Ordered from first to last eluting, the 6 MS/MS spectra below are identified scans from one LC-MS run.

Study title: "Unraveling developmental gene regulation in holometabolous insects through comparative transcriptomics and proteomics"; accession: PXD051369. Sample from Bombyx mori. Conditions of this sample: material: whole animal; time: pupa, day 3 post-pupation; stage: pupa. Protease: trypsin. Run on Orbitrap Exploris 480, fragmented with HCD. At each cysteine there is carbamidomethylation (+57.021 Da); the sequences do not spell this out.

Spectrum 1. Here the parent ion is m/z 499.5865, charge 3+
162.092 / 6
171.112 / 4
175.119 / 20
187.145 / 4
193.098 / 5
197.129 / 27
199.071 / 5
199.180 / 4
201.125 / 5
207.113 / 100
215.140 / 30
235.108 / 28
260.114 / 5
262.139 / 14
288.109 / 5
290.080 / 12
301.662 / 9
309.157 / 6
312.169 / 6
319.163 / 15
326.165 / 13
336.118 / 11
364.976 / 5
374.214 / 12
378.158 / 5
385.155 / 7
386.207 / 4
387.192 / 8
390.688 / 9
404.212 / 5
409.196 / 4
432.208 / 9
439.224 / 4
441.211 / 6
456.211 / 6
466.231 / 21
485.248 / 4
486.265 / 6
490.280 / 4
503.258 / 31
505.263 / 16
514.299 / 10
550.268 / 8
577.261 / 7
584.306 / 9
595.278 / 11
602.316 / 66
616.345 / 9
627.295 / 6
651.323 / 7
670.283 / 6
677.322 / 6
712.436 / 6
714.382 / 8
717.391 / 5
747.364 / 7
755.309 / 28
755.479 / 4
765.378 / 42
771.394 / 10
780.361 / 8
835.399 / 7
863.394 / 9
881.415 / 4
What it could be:
#1 HRDLEETIEAQR	almost certain, 99%
Formula: C61H101N21O23
Precursor mass error: -0.2 ppm
Share of listed intensity explained: 18%
Backbone bonds with an ion: 7 of 11
Peak labels:
162.092 / 6 "none"
171.112 / 4 "none"
175.119 / 20 "y1"
187.145 / 4 "none"
193.098 / 5 "none"
197.129 / 27 "none"
199.071 / 5 "none"
199.180 / 4 "none"
201.125 / 5 "none"
207.113 / 100 "none"
215.140 / 30 "none"
235.108 / 28 "none"
260.114 / 5 "none"
262.139 / 14 "none"
288.109 / 5 "none"
290.080 / 12 "none"
301.662 / 9 "none"
309.157 / 6 "none"
312.169 / 6 "none"
319.163 / 15 "none"
326.165 / 13 "b5++"
336.118 / 11 "none"
364.976 / 5 "none"
374.214 / 12 "y3"
378.158 / 5 "none"
385.155 / 7 "none"
386.207 / 4 "none"
387.192 / 8 "none"
390.688 / 9 "b6++"
404.212 / 5 "none"
409.196 / 4 "b3"
432.208 / 9 "b7-H2O++"
439.224 / 4 "none"
441.211 / 6 "b7++"
456.211 / 6 "none"
466.231 / 21 "none"
485.248 / 4 "y4-H2O"
486.265 / 6 "none"
490.280 / 4 "none"
503.258 / 31 "y4"
505.263 / 16 "none"
514.299 / 10 "none"
550.268 / 8 "none"
577.261 / 7 "none"
584.306 / 9 "none"
595.278 / 11 "none"
602.316 / 66 "none"
616.345 / 9 "y5"
627.295 / 6 "none"
651.323 / 7 "b5"
670.283 / 6 "none"
677.322 / 6 "none"
712.436 / 6 "none"
714.382 / 8 "none"
717.391 / 5 "y6"
747.364 / 7 "none"
755.309 / 28 "none"
755.479 / 4 "none"
765.378 / 42 "none"
771.394 / 10 "none"
780.361 / 8 "b6"
835.399 / 7 "none"
863.394 / 9 "none"
881.415 / 4 "b7"

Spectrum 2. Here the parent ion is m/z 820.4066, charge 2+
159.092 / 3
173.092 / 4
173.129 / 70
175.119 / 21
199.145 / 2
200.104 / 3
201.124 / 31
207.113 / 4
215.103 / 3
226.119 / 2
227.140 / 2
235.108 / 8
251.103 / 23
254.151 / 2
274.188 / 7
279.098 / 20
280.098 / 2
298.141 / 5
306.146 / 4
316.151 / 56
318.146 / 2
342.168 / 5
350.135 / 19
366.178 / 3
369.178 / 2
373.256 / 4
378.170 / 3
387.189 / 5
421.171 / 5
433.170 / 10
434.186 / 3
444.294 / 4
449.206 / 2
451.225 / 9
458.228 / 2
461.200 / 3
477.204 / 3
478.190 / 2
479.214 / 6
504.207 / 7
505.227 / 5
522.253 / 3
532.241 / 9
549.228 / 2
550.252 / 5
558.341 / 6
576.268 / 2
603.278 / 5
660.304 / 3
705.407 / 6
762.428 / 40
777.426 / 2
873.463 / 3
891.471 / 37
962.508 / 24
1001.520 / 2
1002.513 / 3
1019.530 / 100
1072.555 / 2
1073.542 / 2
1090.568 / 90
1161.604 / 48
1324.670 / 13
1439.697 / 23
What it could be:
#1 TVDYAAGAEGFNAVVR	almost certain, 99%
Formula: C72H110N20O24
Precursor mass error: -0.9 ppm
Share of listed intensity explained: 89%
Backbone bonds with an ion: 14 of 15
Peak labels:
159.092 / 3 "none"
173.092 / 4 "none"
173.129 / 70 "a2"
175.119 / 21 "y1"
199.145 / 2 "VV internal"
200.104 / 3 "AAG internal"
201.124 / 31 "b2"
207.113 / 4 "YA-CO internal"
215.103 / 3 "VD internal"
226.119 / 2 "none"
227.140 / 2 "none"
235.108 / 8 "YA internal"
251.103 / 23 "DY-CO internal"
254.151 / 2 "none"
274.188 / 7 "y2"
279.098 / 20 "DY internal"
280.098 / 2 "none"
298.141 / 5 "b3-H2O"
306.146 / 4 "YAA internal"
316.151 / 56 "b3"
318.146 / 2 "none"
342.168 / 5 "none"
350.135 / 19 "DYA internal"
366.178 / 3 "none"
369.178 / 2 "none"
373.256 / 4 "y3"
378.170 / 3 "none"
387.189 / 5 "none"
421.171 / 5 "DYAA internal"
433.170 / 10 "none"
434.186 / 3 "none"
444.294 / 4 "y4"
449.206 / 2 "VDYA internal"
451.225 / 9 "none"
458.228 / 2 "none"
461.200 / 3 "b4-H2O"
477.204 / 3 "none"
478.190 / 2 "none"
479.214 / 6 "b4"
504.207 / 7 "none"
505.227 / 5 "none"
522.253 / 3 "none"
532.241 / 9 "b5-H2O"
549.228 / 2 "none"
550.252 / 5 "b5"
558.341 / 6 "y5"
576.268 / 2 "none"
603.278 / 5 "b6-H2O"
660.304 / 3 "b7-H2O"
705.407 / 6 "y6"
762.428 / 40 "y7"
777.426 / 2 "none"
873.463 / 3 "y8-H2O"
891.471 / 37 "y8"
962.508 / 24 "y9"
1001.520 / 2 "y10-H2O"
1002.513 / 3 "y10-NH3"
1019.530 / 100 "y10"
1072.555 / 2 "y11-H2O"
1073.542 / 2 "y11-NH3"
1090.568 / 90 "y11"
1161.604 / 48 "y12"
1324.670 / 13 "y13"
1439.697 / 23 "y14"

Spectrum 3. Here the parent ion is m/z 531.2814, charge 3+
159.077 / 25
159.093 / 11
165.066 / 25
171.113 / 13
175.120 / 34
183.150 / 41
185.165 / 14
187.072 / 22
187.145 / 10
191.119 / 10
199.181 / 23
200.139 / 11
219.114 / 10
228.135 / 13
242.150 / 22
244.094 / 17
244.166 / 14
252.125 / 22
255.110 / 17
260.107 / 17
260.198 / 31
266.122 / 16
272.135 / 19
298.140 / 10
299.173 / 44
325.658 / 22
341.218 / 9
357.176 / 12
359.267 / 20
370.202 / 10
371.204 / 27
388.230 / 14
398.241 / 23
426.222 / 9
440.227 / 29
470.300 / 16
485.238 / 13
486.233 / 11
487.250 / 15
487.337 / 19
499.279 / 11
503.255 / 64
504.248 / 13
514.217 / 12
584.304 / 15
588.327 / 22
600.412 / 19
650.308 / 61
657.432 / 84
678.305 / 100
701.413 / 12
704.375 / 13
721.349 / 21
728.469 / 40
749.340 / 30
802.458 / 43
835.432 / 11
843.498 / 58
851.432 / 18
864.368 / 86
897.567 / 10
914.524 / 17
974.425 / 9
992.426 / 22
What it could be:
#1 DRVCFADAGLQVIK	almost certain, 99%
Formula: C69H114N20O21S
Precursor mass error: +2.2 ppm
Share of listed intensity explained: 62%
Backbone bonds with an ion: 11 of 13
Peak labels:
159.077 / 25 "AD-CO internal"
159.093 / 11 "none"
165.066 / 25 "none"
171.113 / 13 "GL internal"
175.120 / 34 "none"
183.150 / 41 "none"
185.165 / 14 "none"
187.072 / 22 "AD internal"
187.145 / 10 "none"
191.119 / 10 "FA-CO internal"
199.181 / 23 "none"
200.139 / 11 "QV-CO internal"
219.114 / 10 "FA internal"
228.135 / 13 "QV internal"
242.150 / 22 "LQ internal"
244.094 / 17 "DAG internal"
244.166 / 14 "y4++"
252.125 / 22 "none"
255.110 / 17 "b2-NH3"
260.107 / 17 "VC internal"
260.198 / 31 "y2"
266.122 / 16 "b4++"
272.135 / 19 "b2"
298.140 / 10 "none"
299.173 / 44 "GLQ internal"
325.658 / 22 "none"
341.218 / 9 "LQV internal"
357.176 / 12 "DAGL internal"
359.267 / 20 "y3"
370.202 / 10 "none"
371.204 / 27 "b3"
388.230 / 14 "none"
398.241 / 23 "GLQV internal"
426.222 / 9 "none"
440.227 / 29 "none"
470.300 / 16 "y4-NH3"
485.238 / 13 "none"
486.233 / 11 "none"
487.250 / 15 "none"
487.337 / 19 "none"
499.279 / 11 "none"
503.255 / 64 "none"
504.248 / 13 "none"
514.217 / 12 "none"
584.304 / 15 "none"
588.327 / 22 "none"
600.412 / 19 "y5"
650.308 / 61 "a5"
657.432 / 84 "y6"
678.305 / 100 "b5"
701.413 / 12 "none"
704.375 / 13 "none"
721.349 / 21 "a6"
728.469 / 40 "y7"
749.340 / 30 "b6"
802.458 / 43 "none"
835.432 / 11 "none"
843.498 / 58 "y8"
851.432 / 18 "none"
864.368 / 86 "b7"
897.567 / 10 "none"
914.524 / 17 "y9"
974.425 / 9 "b9-H2O"
992.426 / 22 "b9"

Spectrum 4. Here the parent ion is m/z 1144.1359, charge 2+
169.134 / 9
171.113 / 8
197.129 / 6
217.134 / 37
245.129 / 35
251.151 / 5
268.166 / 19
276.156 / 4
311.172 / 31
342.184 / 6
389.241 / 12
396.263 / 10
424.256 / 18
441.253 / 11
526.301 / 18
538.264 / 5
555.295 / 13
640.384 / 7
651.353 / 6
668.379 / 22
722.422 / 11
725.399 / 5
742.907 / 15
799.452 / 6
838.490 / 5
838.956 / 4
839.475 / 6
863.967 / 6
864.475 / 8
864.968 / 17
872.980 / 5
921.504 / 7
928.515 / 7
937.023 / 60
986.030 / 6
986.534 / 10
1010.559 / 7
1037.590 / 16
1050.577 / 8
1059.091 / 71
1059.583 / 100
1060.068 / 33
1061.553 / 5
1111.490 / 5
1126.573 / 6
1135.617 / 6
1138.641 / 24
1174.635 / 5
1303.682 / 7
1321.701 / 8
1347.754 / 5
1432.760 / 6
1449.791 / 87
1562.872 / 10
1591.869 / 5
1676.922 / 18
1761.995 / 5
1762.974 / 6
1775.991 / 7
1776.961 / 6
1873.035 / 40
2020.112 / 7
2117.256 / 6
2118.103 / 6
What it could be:
#1 AVPFPVNIPVDRPYPVHIEK	almost certain, 99%
Formula: C109H167N27O27
Precursor mass error: +2.1 ppm
Share of listed intensity explained: 66%
Backbone bonds with an ion: 12 of 19
Peak labels:
169.134 / 9 "VP-CO internal"
171.113 / 8 "b2"
197.129 / 6 "VP internal"
217.134 / 37 "PF-CO internal"
245.129 / 35 "PF internal"
251.151 / 5 "HI internal"
268.166 / 19 "b3"
276.156 / 4 "y2"
311.172 / 31 "PVN internal"
342.184 / 6 "PFP internal"
389.241 / 12 "y3"
396.263 / 10 "none"
424.256 / 18 "PVNI internal"
441.253 / 11 "VPFP internal"
526.301 / 18 "y4"
538.264 / 5 "none"
555.295 / 13 "PFPVN internal"
640.384 / 7 "none"
651.353 / 6 "none"
668.379 / 22 "PFPVNI internal"
722.422 / 11 "y6"
725.399 / 5 "b7"
742.907 / 15 "none"
799.452 / 6 "none"
838.490 / 5 "b8"
838.956 / 4 "y14++"
839.475 / 6 "none"
863.967 / 6 "none"
864.475 / 8 "none"
864.968 / 17 "none"
872.980 / 5 "b16-NH3++"
921.504 / 7 "none"
928.515 / 7 "y16-NH3++"
937.023 / 60 "y16++"
986.030 / 6 "none"
986.534 / 10 "none"
1010.559 / 7 "y17++"
1037.590 / 16 "none"
1050.577 / 8 "y18-NH3++"
1059.091 / 71 "y18++"
1059.583 / 100 "none"
1060.068 / 33 "none"
1061.553 / 5 "none"
1111.490 / 5 "none"
1126.573 / 6 "none"
1135.617 / 6 "precursor-NH3++"
1138.641 / 24 "y9"
1174.635 / 5 "none"
1303.682 / 7 "none"
1321.701 / 8 "none"
1347.754 / 5 "none"
1432.760 / 6 "y12-NH3"
1449.791 / 87 "y12"
1562.872 / 10 "y13"
1591.869 / 5 "none"
1676.922 / 18 "y14"
1761.995 / 5 "b16"
1762.974 / 6 "none"
1775.991 / 7 "y15"
1776.961 / 6 "none"
1873.035 / 40 "y16"
2020.112 / 7 "y17"
2117.256 / 6 "none"
2118.103 / 6 "none"

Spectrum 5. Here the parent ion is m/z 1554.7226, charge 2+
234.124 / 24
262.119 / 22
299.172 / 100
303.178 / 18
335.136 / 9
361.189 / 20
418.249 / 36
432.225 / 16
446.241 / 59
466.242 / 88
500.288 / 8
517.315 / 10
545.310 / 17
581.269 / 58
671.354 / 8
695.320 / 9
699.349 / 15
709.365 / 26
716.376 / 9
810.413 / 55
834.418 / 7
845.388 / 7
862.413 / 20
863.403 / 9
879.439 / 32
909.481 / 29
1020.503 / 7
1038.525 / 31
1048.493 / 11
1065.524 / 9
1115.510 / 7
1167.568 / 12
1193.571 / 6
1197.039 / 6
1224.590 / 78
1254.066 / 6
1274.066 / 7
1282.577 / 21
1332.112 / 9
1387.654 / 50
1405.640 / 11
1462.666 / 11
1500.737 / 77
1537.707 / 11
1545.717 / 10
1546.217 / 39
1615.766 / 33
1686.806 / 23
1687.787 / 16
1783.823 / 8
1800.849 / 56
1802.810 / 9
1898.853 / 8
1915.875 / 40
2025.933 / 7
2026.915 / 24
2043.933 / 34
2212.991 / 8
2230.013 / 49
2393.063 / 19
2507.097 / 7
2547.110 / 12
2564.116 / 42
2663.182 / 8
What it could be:
#1 AINFVGNYWQDNADLYGEEVTKDYQR	almost certain, 99%
Formula: C139H198N36O46
Precursor mass error: +1.5 ppm
Share of listed intensity explained: 89%
Backbone bonds with an ion: 23 of 25
Peak labels:
234.124 / 24 "NF-CO internal"
262.119 / 22 "NF internal"
299.172 / 100 "b3"
303.178 / 18 "y2"
335.136 / 9 "GNY internal"
361.189 / 20 "NFV internal"
418.249 / 36 "a4"
432.225 / 16 "none"
446.241 / 59 "b4"
466.242 / 88 "y3"
500.288 / 8 "none"
517.315 / 10 "a5"
545.310 / 17 "b5"
581.269 / 58 "y4"
671.354 / 8 "none"
695.320 / 9 "none"
699.349 / 15 "b7-NH3"
709.365 / 26 "y5"
716.376 / 9 "b7"
810.413 / 55 "y6"
834.418 / 7 "none"
845.388 / 7 "none"
862.413 / 20 "b8-NH3"
863.403 / 9 "none"
879.439 / 32 "b8"
909.481 / 29 "y7"
1020.503 / 7 "none"
1038.525 / 31 "y8"
1048.493 / 11 "b9-NH3"
1065.524 / 9 "b9"
1115.510 / 7 "y18++"
1167.568 / 12 "y9"
1193.571 / 6 "b10"
1197.039 / 6 "y19++"
1224.590 / 78 "y10"
1254.066 / 6 "y20++"
1274.066 / 7 "y21-NH3++"
1282.577 / 21 "y21++"
1332.112 / 9 "y22++"
1387.654 / 50 "y11"
1405.640 / 11 "y23++"
1462.666 / 11 "y24++"
1500.737 / 77 "y12"
1537.707 / 11 "none"
1545.717 / 10 "precursor-H2O++"
1546.217 / 39 "precursor-NH3++"
1615.766 / 33 "y13"
1686.806 / 23 "y14"
1687.787 / 16 "none"
1783.823 / 8 "y15-NH3"
1800.849 / 56 "y15"
1802.810 / 9 "none"
1898.853 / 8 "y16-NH3"
1915.875 / 40 "y16"
2025.933 / 7 "y17-H2O"
2026.915 / 24 "y17-NH3"
2043.933 / 34 "y17"
2212.991 / 8 "y18-NH3"
2230.013 / 49 "y18"
2393.063 / 19 "y19"
2507.097 / 7 "none"
2547.110 / 12 "y21-NH3"
2564.116 / 42 "none"
2663.182 / 8 "none"

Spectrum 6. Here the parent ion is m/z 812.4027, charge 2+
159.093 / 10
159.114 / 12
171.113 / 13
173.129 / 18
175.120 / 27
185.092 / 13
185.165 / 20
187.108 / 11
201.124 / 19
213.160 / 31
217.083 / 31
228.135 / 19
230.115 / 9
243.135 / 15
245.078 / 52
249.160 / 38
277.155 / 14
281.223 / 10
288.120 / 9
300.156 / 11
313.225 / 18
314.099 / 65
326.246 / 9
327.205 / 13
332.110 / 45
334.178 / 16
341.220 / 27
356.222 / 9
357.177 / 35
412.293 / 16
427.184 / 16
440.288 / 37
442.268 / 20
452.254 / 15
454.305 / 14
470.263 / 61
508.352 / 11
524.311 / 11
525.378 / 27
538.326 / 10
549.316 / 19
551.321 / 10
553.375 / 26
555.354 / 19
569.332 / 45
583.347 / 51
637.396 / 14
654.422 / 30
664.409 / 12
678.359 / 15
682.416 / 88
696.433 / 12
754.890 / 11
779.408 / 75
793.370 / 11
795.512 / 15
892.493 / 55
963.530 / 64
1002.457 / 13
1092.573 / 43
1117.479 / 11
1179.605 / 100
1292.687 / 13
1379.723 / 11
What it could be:
#1 DESLSEAITENFLR	highly likely, 90%
Formula: C69H110N18O27
Precursor mass error: +7.4 ppm
Share of listed intensity explained: 40%
Backbone bonds with an ion: 11 of 13
Taxon: Bombyx mori
Peak labels:
159.093 / 10 "none"
159.114 / 12 "none"
171.113 / 13 "none"
173.129 / 18 "none"
175.120 / 27 "y1"
185.092 / 13 "none"
185.165 / 20 "none"
187.108 / 11 "none"
201.124 / 19 "none"
213.160 / 31 "none"
217.083 / 31 "a2"
228.135 / 19 "none"
230.115 / 9 "none"
243.135 / 15 "none"
245.078 / 52 "b2"
249.160 / 38 "none"
277.155 / 14 "none"
281.223 / 10 "none"
288.120 / 9 "SEA internal"
300.156 / 11 "none"
313.225 / 18 "none"
314.099 / 65 "b3-H2O"
326.246 / 9 "none"
327.205 / 13 "none"
332.110 / 45 "b3"
334.178 / 16 "none"
341.220 / 27 "none"
356.222 / 9 "none"
357.177 / 35 "none"
412.293 / 16 "none"
427.184 / 16 "b4-H2O"
440.288 / 37 "none"
442.268 / 20 "none"
452.254 / 15 "none"
454.305 / 14 "none"
470.263 / 61 "none"
508.352 / 11 "none"
524.311 / 11 "none"
525.378 / 27 "none"
538.326 / 10 "none"
549.316 / 19 "y4"
551.321 / 10 "none"
553.375 / 26 "none"
555.354 / 19 "none"
569.332 / 45 "none"
583.347 / 51 "none"
637.396 / 14 "none"
654.422 / 30 "none"
664.409 / 12 "none"
678.359 / 15 "y5"
682.416 / 88 "none"
696.433 / 12 "none"
754.890 / 11 "y13++"
779.408 / 75 "y6"
793.370 / 11 "none"
795.512 / 15 "none"
892.493 / 55 "y7"
963.530 / 64 "y8"
1002.457 / 13 "none"
1092.573 / 43 "y9"
1117.479 / 11 "none"
1179.605 / 100 "y10"
1292.687 / 13 "y11"
1379.723 / 11 "y12"